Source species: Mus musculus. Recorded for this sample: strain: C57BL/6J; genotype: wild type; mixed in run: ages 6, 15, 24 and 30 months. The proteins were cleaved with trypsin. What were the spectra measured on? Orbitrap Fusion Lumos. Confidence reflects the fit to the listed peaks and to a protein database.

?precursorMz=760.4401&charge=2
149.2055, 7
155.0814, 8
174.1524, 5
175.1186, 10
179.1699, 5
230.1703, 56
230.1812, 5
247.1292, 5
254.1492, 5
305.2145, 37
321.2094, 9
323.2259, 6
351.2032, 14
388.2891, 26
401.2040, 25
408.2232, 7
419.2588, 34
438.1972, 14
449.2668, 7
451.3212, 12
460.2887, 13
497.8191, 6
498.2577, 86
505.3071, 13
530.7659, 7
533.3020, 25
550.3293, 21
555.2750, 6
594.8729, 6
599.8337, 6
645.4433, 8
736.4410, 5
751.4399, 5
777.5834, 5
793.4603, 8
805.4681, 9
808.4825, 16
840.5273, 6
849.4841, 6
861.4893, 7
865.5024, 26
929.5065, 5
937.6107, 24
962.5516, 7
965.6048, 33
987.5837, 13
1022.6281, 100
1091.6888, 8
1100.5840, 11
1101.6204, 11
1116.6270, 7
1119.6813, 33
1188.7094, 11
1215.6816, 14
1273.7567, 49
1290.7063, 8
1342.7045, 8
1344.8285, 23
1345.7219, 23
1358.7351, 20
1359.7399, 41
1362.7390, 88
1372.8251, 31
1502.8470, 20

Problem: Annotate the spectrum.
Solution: 155.0814: GP internal; 247.1292: y2; 254.1492: PGV internal; 305.2145: tag ion; 351.2032: PPGV internal; 401.2040: y4; 419.2588: b1; 498.2577: y5; 505.3071: a2; 533.3020: b2; 555.2750: y6; 751.4399: precursor-18^2; 937.6107: a3; 965.6048: b3; 987.5837: y7; 1022.6281: b4; 1091.6888: a5; 1101.6204: y8; 1119.6813: b5; 1273.7567: b7; 1344.8285: a8; 1372.8251: b8

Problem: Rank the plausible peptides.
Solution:
1) [TMTpro]-NNK[TMTpro]GPPGVE, probability 0.99

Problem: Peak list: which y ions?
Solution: y2, y4, y5, y6, y7 and y8.

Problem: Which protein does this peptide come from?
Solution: Collectrin (Cltrn, Q9ESG4), residues 172 to 180.

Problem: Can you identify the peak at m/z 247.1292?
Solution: You are looking at y2 at m/z 247.1292, which corresponds to the last 2 residues (VE), charge 1+.